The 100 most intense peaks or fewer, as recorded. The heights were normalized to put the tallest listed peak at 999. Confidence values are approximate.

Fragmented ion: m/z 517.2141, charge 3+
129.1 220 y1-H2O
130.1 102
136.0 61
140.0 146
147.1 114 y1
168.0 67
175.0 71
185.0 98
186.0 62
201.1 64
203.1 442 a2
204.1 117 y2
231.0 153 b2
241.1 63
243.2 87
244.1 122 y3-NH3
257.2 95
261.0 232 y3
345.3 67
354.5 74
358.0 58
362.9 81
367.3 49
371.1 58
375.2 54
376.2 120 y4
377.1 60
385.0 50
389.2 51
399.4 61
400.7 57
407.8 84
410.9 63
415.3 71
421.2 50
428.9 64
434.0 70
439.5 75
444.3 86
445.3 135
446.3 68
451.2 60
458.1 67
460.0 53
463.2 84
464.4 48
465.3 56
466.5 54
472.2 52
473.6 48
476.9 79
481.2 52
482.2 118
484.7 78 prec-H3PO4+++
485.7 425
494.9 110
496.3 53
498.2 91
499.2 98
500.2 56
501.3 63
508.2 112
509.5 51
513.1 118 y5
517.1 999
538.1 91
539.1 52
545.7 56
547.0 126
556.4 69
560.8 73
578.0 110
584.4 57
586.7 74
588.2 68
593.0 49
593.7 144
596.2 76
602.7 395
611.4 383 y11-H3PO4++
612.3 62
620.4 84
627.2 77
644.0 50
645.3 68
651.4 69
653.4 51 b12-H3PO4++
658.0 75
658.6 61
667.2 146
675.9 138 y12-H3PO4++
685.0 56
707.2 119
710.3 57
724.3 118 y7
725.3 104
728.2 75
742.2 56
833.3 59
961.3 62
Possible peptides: {"TEEERT(+79.97)PNHDGGK": "98%"}
Modified residues: phosphorylation on T6; Elemental formula: C58H93N20O28P; Error: -0.1 ppm; Matched intensity: 23%; Bonds covered: 7 of 12; Order taken from the database: T1-E2, E3-T6, P7-N8

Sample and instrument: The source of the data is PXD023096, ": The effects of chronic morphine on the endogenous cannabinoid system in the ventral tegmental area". Source species: Rattus norvegicus. Sample details: strain: Sprague Dawley; material: ventral tegmental area tissue; extract: RIPA lysate, SDS-PAGE in-gel trypsin digest. Measurements were performed with Orbitrap Fusion Lumos as the instrument. Expect fragment mass errors of up to 0.5 m/z.